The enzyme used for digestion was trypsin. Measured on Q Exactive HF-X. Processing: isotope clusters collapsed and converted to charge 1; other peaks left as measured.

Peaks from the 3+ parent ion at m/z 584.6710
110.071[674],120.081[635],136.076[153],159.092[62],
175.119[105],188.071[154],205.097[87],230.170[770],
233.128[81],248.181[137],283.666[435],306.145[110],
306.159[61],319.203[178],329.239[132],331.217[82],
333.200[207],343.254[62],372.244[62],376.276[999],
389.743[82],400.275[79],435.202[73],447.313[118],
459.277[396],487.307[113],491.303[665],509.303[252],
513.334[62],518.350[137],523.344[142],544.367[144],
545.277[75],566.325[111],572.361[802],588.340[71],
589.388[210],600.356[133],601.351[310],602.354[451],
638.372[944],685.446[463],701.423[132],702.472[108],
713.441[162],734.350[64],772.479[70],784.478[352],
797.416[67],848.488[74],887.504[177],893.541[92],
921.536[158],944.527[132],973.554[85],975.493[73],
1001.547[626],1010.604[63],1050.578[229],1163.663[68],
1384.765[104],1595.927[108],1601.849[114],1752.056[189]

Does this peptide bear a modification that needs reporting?
Yes. Modification(s): a TMT 6/10/11-plex tag on the N-terminus and a TMT 6/10/11-plex tag on K12.

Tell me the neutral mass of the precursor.
Result 1750.991 Da; calc: (m/z − 1.00728) × 3.

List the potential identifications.
[+229.1629]-TQLISDGGIFDK[+229.1629] (almost certain)

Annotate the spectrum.
120.081  imm. F
230.170  whole tag
331.217  b1
376.276  y1
459.277  b2
491.303  y2
544.367  a3
572.361  b3
638.372  y3
685.446  b4
772.479  b5
887.504  b6
944.527  b7
973.554  a8
1001.547  b8

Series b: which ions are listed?
b1, b2, b3, b4, b5, b6, b7 and b8.